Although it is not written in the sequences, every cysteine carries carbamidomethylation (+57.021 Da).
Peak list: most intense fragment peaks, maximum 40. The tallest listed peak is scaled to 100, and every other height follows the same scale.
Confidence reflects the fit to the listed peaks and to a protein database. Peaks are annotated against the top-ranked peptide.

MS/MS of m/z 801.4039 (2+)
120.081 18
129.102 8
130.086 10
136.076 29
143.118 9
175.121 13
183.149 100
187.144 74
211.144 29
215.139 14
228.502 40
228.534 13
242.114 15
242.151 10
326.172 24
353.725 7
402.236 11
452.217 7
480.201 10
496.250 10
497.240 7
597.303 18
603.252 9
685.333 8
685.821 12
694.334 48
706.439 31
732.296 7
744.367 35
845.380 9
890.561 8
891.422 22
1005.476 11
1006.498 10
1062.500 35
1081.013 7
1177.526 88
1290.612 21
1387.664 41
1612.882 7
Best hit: unknown
Observed mass: 1600.793 Da

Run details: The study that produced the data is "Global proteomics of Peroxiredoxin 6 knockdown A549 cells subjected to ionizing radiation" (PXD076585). Species sampled: Homo sapiens. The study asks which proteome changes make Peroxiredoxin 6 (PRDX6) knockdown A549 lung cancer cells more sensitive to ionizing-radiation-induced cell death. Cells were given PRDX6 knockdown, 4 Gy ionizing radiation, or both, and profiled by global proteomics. The sample: strain: A549; material: cells. Enzyme used for proteolysis: trypsin. The spectra come from Orbitrap Exploris 480, and fragmentation was by HCD.